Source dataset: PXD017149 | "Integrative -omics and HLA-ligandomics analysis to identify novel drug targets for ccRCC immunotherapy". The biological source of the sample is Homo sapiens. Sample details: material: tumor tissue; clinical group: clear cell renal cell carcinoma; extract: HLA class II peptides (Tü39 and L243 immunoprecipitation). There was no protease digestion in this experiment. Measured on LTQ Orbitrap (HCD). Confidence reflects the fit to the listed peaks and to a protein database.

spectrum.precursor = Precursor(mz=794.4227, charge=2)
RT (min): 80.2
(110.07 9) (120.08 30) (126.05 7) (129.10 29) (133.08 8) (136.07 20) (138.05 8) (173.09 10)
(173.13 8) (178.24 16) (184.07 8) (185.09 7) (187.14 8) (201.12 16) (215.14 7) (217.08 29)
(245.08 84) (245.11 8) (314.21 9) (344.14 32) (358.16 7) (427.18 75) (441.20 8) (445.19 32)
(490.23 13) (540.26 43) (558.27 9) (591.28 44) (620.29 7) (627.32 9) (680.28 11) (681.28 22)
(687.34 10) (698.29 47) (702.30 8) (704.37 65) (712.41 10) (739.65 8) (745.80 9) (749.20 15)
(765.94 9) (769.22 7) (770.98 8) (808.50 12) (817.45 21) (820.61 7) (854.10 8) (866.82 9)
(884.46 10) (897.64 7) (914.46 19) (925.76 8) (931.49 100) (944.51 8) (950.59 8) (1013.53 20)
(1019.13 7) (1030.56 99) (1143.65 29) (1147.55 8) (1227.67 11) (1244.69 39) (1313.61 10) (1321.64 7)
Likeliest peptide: DEVTIVNILTNRSN, confident
Mods: none | Protein: Annexin A2 (ANXA2, P07355) | Location: 52-65 | Taxon: Homo sapiens | Order not shown by the fragments: D1-E2, N11-N14
Fragment annotation:
y4	490.23
y5	591.28
y6	704.37
y7	817.45
y8	931.49
y9	1030.56
y10	1143.65
y11	1244.69
b2	245.08
b3	344.14
b4	445.19
b5	558.27
b8	884.46
y6-NH3	687.34
y8-NH3	914.46
y9-NH3	1013.53
y11-NH3	1227.67
b4-H2O	427.18
b5-H2O	540.26
a2	217.08
internal-VT-CO	173.13
internal-TI-CO	187.14
internal-VT	201.12
internal-TI	215.14
internal-VTI	314.21